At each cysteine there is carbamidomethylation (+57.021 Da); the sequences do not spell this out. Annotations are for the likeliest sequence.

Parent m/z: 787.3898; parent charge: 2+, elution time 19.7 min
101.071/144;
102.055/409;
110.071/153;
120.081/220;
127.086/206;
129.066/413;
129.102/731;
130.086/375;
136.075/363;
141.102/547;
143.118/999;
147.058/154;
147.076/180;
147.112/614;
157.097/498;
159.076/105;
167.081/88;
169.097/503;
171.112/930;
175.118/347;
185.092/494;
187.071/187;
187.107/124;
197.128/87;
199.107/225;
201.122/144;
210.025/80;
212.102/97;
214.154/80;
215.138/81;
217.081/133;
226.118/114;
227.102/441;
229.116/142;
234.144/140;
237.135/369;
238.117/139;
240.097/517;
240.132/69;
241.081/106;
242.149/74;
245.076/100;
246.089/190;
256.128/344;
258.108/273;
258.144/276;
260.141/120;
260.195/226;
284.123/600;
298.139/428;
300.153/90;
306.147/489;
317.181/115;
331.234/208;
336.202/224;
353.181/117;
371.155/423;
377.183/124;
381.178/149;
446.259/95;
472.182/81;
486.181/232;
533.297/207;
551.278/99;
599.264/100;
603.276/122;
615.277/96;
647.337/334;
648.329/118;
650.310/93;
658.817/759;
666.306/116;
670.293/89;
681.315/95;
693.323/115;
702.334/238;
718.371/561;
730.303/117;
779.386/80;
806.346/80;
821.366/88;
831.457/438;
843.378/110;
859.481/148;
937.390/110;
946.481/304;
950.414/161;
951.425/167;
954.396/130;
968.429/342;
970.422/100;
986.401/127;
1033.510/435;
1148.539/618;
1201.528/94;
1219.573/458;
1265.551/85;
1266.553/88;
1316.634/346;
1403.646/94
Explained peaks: 143.12 a(2), 171.11 b(2), 658.82 y(13)^2, 129.10 y(1)-H2O, 1148.54 y(11), 147.11 y(1), 284.12 int PAN[Deamidated], 718.37 y(7), 1219.57 y(12), 831.46 y(8), 1033.51 y(10), 371.16 int SPAN[Deamidated], 130.09 y(1)-NH3, 1316.63 y(13), 256.13 int SPA, 647.34 y(6), 946.48 y(9), 258.14 b(3), 702.33 y(14)^2, 486.18 int PAN[Deamidated]SD, 260.20 y(2), 331.23 y(3), 533.30 y(5), 238.12 int SPA-H2O, 693.32 y(14)-H2O^2, 599.26 int PAN[Deamidated]SDL, 446.26 y(4), 650.31 y(13)-NH3^2, 300.15 int DLA, 240.13 b(3)-H2O
Plausible peptides:
1) AVSPAN[Deamidated]SDLANSDALK | very high
PTMs: deamidation on N6 | Calculated monoisotopic mass: 1572.7631 Da | Mass error: +1.2 ppm | Matched intensity: 46% | Backbone bonds with an ion: 14 of 15 | Taxon: Homo sapiens | Measured neutral mass: 1572.765 Da

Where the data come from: The analysed material came from Homo sapiens. Conditions of this sample: run type: fraction series; material: post-mortem brain tissue; clinical group: dementia; fraction: ERLIC fraction 12. Spectra were acquired by HCD fragmentation.